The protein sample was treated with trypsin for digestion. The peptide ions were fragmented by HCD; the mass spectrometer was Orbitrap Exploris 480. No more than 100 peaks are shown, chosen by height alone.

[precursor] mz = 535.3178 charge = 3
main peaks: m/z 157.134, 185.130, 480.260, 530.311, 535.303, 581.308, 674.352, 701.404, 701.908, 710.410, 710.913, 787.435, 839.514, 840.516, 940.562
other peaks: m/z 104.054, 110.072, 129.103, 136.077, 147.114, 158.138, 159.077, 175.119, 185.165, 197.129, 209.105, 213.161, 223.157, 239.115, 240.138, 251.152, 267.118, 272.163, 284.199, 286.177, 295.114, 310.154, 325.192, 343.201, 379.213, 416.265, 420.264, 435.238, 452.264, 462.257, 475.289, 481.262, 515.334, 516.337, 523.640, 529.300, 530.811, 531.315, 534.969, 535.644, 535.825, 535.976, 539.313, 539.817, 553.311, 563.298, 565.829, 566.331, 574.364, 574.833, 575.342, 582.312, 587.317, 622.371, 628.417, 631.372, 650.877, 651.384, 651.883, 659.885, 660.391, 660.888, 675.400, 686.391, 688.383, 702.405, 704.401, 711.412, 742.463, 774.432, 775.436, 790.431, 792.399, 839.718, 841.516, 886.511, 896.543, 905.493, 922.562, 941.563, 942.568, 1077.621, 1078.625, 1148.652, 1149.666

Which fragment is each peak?
157.134: a2
839.514: y7
710.410: y13^2
185.130: b2
710.913: y13^2+i
940.562: y8
701.404: y13-18^2
840.516: y7+i
530.311: y9-18^2
701.908: y13-18^2+i
480.260: b10-17^2
659.885: y12^2
941.563: y8+i
711.412: y13^2+2i
1077.621: y9
565.829: y10-18^2
515.334: y4
110.072: immonium H
650.877: y12-18^2
660.391: y12^2+i
539.313: y9^2
530.811: y9-18^2+i
574.833: y10^2
702.405: y13-18^2+2i
416.265: y3
175.119: y1
239.115: internal-HT
566.331: y10-18^2+i
272.163: internal-ITG
539.817: y9^2+i
209.105: internal-AH
310.154: internal-AHT
1148.652: y10
742.463: y6
1078.625: y9+i
420.264: y7^2
158.138: a2+i
343.201: b4
651.384: y12-18^2+i
622.371: y11-18^2
631.372: y11^2
213.161: internal-IV
628.417: y5
660.888: y12^2+2i
651.883: y12-18^2+2i
841.516: y7+2i
185.165: internal-IV-28
922.562: y8-18
942.568: y8+2i
516.337: y4+i
531.315: y9-18^2+2i
325.192: b4-18
286.177: b3
379.213: internal-GIAH
159.077: internal-TG

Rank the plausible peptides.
{"AITGIAHTPNIVQLR": "99%"}